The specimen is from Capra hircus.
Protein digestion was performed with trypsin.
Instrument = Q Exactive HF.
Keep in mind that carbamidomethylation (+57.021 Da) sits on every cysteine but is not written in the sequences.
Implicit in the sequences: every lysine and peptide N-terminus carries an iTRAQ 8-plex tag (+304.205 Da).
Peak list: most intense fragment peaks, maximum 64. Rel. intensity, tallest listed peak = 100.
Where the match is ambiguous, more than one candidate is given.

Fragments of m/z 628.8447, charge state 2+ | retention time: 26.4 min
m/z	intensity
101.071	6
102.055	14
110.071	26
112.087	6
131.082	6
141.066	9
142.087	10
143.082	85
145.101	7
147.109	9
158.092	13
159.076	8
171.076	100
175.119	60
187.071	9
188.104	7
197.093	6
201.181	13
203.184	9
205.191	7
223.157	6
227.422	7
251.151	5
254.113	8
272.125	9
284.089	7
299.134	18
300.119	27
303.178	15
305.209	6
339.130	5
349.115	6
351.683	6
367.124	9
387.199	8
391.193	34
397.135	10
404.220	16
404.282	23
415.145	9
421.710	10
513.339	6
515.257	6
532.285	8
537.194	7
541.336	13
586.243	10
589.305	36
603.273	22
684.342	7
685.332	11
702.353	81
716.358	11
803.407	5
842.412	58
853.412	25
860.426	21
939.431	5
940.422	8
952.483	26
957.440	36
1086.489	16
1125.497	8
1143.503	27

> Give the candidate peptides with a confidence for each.
- VHLPDSER: 98%

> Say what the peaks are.
| m/z | ion |
|---|---|
| 102.06 | Imm-E |
| 110.07 | Imm-H |
| 112.09 | Imm-R-NH3 |
| 158.09 | y1-NH3 |
| 175.12 | y1 |
| 300.12 | internal PDS |
| 391.19 | y3 |
| 404.28 | b1 |
| 513.34 | a2 |
| 541.34 | b2 |
| 586.24 | y5-NH3 |
| 603.27 | y5 |
| 716.36 | y6 |
| 853.41 | y7 |

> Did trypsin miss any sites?
Count: 0.